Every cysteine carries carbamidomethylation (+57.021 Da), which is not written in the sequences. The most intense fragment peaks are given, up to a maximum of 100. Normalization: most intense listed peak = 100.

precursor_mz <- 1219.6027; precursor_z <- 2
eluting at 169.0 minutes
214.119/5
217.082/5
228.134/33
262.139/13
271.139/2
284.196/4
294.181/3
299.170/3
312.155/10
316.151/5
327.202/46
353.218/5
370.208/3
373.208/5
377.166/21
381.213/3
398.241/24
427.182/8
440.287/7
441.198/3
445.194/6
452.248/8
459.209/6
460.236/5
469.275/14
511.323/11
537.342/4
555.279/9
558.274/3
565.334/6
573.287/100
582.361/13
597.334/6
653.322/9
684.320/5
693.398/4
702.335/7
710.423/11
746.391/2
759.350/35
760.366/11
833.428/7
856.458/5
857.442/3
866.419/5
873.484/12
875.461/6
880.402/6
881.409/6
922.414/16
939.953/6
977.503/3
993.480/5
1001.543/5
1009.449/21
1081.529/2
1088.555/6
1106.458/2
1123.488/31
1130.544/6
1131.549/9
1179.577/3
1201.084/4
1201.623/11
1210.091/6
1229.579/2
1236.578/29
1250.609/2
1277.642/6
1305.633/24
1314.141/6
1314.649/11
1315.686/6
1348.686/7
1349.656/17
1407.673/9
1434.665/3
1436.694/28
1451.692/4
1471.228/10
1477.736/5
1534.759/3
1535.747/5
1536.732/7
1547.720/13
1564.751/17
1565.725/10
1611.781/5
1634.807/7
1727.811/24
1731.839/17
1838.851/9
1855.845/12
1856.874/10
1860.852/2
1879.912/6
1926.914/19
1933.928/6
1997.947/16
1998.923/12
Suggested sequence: INVLAAQYQSLLNSYGEPVDDK with an M+1 precursor [fairly confident]
Modifications: none
Protein match: Dynamin-1-like protein (DNM1L, O00429)
Residues the ladder does not order: I1-N2, P18-V19, D21-K22
What each peak is: internal NV 214.119, b2 228.134, y2 262.139, internal AAQ 271.139, internal VLA 284.196, internal PVD 312.155, b3 327.202, y3 377.166, internal NVLA 398.241, internal PVDD 427.182, b4 440.287, internal EPVD 441.198, y4-NH3 459.209, b5 511.323, y5-H2O 555.279, b6-NH3 565.334, y5 573.287, b6 582.361, y6-H2O 684.320, b7-NH3 693.398, y6 702.335, b7 710.423, y7 759.350, b8-NH3 856.458, b8 873.484, y8 922.414, b9 1001.543, y9 1009.449, y10-NH3 1106.458, y10 1123.488, y11 1236.578, y12 1349.656, y13 1436.694, y14-NH3 1547.720, y14 1564.751, y15 1727.811, y16-NH3 1838.851, y17 1926.914, y18 1997.947

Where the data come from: The sample is from Homo sapiens. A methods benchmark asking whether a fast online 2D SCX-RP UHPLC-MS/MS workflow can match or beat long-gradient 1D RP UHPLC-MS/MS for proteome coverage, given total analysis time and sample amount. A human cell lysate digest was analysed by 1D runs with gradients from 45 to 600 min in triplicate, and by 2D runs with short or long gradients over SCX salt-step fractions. Experimental condition: material: cell lysate tryptic digest; method: 1D RP UHPLC-MS/MS, 240 min gradient. Proteins were proteolysed with trypsin. Fragmentation = HCD.